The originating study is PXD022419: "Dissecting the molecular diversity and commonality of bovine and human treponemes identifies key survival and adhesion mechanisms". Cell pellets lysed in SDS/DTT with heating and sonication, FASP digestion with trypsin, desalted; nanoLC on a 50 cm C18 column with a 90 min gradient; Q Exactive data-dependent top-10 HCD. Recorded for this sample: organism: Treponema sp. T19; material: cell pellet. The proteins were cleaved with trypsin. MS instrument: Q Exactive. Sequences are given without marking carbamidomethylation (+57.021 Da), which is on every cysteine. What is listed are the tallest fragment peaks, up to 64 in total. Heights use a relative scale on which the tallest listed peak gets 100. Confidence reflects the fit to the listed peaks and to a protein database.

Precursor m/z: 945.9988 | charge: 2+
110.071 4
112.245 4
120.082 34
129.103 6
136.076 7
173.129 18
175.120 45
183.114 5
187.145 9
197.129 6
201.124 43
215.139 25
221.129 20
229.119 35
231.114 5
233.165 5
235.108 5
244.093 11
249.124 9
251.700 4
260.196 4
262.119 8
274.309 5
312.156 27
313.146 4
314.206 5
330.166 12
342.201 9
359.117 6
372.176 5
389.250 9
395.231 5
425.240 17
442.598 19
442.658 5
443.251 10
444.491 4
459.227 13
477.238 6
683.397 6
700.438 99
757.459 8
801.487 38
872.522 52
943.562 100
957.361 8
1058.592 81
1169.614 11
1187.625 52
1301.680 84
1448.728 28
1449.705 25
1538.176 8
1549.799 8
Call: IDITFNEDAATPTLTIR 99%
Modifications: none
Molecular formula: C83H135N21O29
Calculated monoisotopic mass: 1889.9735 Da
Precursor error: +5.1 ppm
Matched intensity: 83%
Bonds covered: 12 of 16
Residues the ladder does not order: I1-D2, P12-L14, T15-I16
Annotation:
imm F 120.08
y1 175.12
int. IT-CO 187.15
int. IT-H2O 197.13
a2 201.12
int. IT 215.14
int. TF-CO 221.13
b2 229.12
int. TF-H2O 231.11
int. NE 244.09
int. TF 249.12
int. FN 262.12
int. DIT-H2O 312.16
a3 314.21
int. DIT 330.17
b3 342.20
y3 389.25
b4-H2O 425.24
b4 443.25
int. DITF 477.24
y6 700.44
y7 801.49
y8 872.52
y9 943.56
y10 1058.59
y11-H2O 1169.61
y11 1187.63
y12 1301.68
y13 1448.73
y14 1549.80